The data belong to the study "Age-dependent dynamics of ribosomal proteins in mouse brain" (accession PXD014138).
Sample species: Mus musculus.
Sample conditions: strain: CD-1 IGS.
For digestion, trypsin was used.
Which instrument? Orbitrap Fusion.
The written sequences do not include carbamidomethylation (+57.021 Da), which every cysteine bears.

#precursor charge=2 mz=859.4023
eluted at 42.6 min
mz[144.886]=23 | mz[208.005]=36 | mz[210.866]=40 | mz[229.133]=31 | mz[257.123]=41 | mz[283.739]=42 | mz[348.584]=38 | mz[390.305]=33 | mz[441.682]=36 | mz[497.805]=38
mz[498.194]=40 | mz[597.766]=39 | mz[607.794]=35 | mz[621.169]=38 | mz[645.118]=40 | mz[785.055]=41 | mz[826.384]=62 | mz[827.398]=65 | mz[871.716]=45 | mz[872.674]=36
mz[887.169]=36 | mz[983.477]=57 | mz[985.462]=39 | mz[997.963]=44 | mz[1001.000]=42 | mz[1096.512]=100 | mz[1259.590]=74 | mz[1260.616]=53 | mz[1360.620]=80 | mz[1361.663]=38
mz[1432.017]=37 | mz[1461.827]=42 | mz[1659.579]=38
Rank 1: AGQTTYNGVTDCFRK
Confidence: highly likely, 90%
Mods: only the fixed ones | Theoretical neutral mass: 1716.7890 Da | Precursor mass error: +0.6 ppm | Explained intensity: 24% | Bond coverage: 5 of 14 | Source protein: Electrogenic aspartate/glutamate antiporter SLC25A13, mitochondrial (Slc25a13, Q9QXX4) | Organism: Mus musculus | Measured neutral mass: 1716.790 Da | Order not shown by the fragments: A1-Q3, N7-V9, T10-K15
Peak annotations:
y9: 1096.512
y11: 1360.620
y10: 1259.590
y6: 826.384
b3: 257.123